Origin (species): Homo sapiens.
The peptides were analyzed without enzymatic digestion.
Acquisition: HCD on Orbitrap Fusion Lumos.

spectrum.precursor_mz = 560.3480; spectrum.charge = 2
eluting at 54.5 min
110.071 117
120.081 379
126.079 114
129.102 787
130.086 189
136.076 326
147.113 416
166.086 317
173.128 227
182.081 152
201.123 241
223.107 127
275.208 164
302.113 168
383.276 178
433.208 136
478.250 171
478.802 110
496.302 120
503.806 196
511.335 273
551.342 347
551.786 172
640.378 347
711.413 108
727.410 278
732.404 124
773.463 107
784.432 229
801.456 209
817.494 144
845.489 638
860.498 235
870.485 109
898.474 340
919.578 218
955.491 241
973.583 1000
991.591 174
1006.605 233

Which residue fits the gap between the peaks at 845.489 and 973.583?
For a gap of 128.094, the match is lysine (K), with residue mass 128.095.

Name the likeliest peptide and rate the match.
LSFDRILKK [0.99]

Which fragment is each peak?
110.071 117 n/a
120.081 379 imm. F
126.079 114 n/a
129.102 787 y1-H2O
130.086 189 y1-NH3
136.076 326 n/a
147.113 416 y1
166.086 317 n/a
173.128 227 a2
182.081 152 n/a
201.123 241 b2
223.107 127 n/a
275.208 164 y2
302.113 168 n/a
383.276 178 n/a
433.208 136 n/a
478.250 171 n/a
478.802 110 n/a
496.302 120 n/a
503.806 196 y8²⁺
511.335 273 n/a
551.342 347 p-H2O²⁺
551.786 172 n/a
640.378 347 n/a
711.413 108 n/a
727.410 278 n/a
732.404 124 b6
773.463 107 n/a
784.432 229 n/a
801.456 209 n/a
817.494 144 a7
845.489 638 b7
860.498 235 n/a
870.485 109 n/a
898.474 340 n/a
919.578 218 y7
955.491 241 n/a
973.583 1000 b8
991.591 174 n/a
1006.605 233 y8
Likely co-fragmented peptide: RLLQESGNGF (2+), giving y1 166.086, y2 223.107, b3 383.276, b4 511.335, b5 640.378, b6 727.410, b7 784.432, b8 898.474, b9 955.491